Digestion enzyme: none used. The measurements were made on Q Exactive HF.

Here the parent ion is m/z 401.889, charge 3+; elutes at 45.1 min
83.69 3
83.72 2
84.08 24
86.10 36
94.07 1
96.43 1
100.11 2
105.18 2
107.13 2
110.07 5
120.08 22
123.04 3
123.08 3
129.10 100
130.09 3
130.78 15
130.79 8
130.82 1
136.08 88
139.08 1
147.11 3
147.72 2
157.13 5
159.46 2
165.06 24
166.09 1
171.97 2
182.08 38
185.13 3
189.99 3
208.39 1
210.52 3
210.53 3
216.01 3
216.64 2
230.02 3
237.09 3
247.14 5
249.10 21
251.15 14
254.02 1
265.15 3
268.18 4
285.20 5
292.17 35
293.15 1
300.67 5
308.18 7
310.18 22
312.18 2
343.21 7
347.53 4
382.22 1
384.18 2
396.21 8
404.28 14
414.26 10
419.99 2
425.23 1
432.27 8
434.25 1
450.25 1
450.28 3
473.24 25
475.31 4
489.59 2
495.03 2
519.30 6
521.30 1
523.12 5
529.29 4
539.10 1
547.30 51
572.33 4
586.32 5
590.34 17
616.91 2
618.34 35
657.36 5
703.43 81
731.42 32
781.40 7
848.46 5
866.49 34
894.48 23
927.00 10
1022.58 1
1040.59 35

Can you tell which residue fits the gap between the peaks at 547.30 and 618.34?
Gap 71.04: alanine (A), residue mass 71.04.

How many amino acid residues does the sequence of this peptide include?
Its length is 9 residues.

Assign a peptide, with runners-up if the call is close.
RKFDAIYKY (0.99)

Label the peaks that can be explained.
ion	m/z
imm. K-NH3	84.08
imm. L/I	86.10
imm. F	120.08
imm. Y	136.08
internal AI-CO	157.13
y1	182.08
internal AI	185.13
b3++	216.64
b4-H2O++	265.15
b2-NH3	268.18
b2	285.20
y2-H2O	292.17
y2-NH3	293.15
b5-H2O++	300.67
y2	310.18
precursor-NH3+++	396.21
a3	404.28
b3-H2O	414.26
b3	432.27
y3	473.24
a4	519.30
b4-H2O	529.29
b4	547.30
y4	586.32
a5	590.34
b5	618.34
y5	657.36
a6	703.43
b6	731.42
a7	866.49
b7	894.48
b8	1022.58